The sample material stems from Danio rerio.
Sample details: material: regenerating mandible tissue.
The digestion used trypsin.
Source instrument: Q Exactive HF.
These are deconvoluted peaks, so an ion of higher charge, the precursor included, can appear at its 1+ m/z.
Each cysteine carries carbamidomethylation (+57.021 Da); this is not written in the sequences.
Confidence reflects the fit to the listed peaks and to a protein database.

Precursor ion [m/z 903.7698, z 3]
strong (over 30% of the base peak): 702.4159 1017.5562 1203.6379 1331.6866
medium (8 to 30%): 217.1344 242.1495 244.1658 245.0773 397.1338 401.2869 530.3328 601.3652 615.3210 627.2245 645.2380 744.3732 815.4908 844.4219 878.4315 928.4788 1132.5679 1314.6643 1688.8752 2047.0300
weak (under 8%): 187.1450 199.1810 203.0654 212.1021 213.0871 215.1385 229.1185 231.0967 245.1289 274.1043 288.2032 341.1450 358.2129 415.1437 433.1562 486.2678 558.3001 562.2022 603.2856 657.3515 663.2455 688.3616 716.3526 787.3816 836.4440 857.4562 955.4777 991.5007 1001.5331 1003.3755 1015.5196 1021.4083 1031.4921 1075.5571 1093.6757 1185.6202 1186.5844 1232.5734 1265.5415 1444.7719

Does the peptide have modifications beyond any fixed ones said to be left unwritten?
Nope.

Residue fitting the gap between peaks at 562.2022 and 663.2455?
It works out to 101.0433, which fits threonine (T) (residue mass 101.0477).

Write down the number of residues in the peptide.
Length: 24 residues.

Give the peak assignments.
y2 +IR 288.20; y3 +L 401.29; y4 +E 530.33; y5 +A 601.37; y6 +T 702.42; y7 +L 815.49; y9 +DS 1017.56; y10 +W 1203.64; y11 +Q 1331.69; y12 +L 1444.77; y14 +PF 1688.88; y18 2047.03; b2 +ET 231.10; b4 +SD 433.16; b5 +E 562.20; b6 +T 663.25; b10 1021.41; b12 +PF 1265.54; y10-H2O 1185.62; y11-NH3 1314.66; y11-H2O++ 657.35; y14-NH3++ 836.44; y18-NH3++ 1015.52; b2-H2O 213.09; b4-H2O 415.14; b6-H2O 645.24; b10-H2O 1003.38; internal LT-CO 187.15; internal SD 203.07; internal LT 215.14; internal PF-CO 217.13; internal LQ 242.15; internal DE 245.08; internal PF 245.13; internal PFL 358.21; internal PFLQ 486.27; internal PFLQWD 787.38

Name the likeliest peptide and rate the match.
ETSDETPSSSPFLQWDSLTAELIR, 99%